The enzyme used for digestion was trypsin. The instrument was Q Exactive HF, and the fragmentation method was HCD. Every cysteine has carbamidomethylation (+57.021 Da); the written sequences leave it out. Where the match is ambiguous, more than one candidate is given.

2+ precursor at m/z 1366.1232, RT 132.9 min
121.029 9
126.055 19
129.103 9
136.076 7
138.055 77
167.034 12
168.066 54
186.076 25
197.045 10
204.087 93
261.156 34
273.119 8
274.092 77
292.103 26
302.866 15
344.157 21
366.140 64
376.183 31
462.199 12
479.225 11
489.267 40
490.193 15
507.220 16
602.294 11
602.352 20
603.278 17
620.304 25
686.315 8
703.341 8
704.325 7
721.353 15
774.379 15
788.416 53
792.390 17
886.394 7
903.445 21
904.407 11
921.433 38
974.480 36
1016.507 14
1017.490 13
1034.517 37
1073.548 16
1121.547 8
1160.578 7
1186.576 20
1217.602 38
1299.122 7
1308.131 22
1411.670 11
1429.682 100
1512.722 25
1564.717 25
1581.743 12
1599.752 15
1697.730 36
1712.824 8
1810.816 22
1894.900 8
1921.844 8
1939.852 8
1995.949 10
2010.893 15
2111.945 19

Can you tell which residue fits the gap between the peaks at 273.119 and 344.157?
They sit 71.038 apart, and that matches alanine (A) (residue mass 71.037).

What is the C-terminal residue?
K = lysine.

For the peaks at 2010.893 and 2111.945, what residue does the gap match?
The distance between the peaks is 101.052, which fits the residue mass of threonine (T), 101.048.

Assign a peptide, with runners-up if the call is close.
1) TGNAYLTAELST[Phospho]PDGSVADGEILDNK: 99%

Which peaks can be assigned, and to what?
261.156 y2
376.183 y3
489.267 y4
602.352 y5
788.416 y7
903.445 y8
974.480 y9
1073.548 y10
1160.578 y11
1217.602 y12
1429.682 y14
1697.730 y16
1810.816 y17
1939.852 y18
2010.893 y19
2111.945 y20
273.119 b3
344.157 b4
507.220 b5
620.304 b6
721.353 b7
792.390 b8
921.433 b9
1034.517 b10
1121.547 b11
129.103 y1-H2O
1411.670 y14-H2O
1512.722 y15-H3PO4
1599.752 y16-H3PO4
1712.824 y17-H3PO4
1921.844 y18-H2O
490.193 b5-NH3
602.294 b6-H2O
603.278 b6-NH3
703.341 b7-H2O
704.325 b7-NH3
774.379 b8-H2O
904.407 b9-NH3
1016.507 b10-H2O
1017.490 b10-NH3
479.225 a5
136.076 Imm-Y

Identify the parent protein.
Tripartite motif-containing protein 2 (TRIM2, Q9C040), residues 360 to 385.

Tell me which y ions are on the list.
y2, y3, y4, y5, y7, y8, y9, y10, y11, y12, y14, y16, y17, y18, y19 and y20.

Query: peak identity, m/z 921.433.
Ion b9 is the peak at m/z 921.433: the first 9 residues (TGNAYLTAE), charge 1+.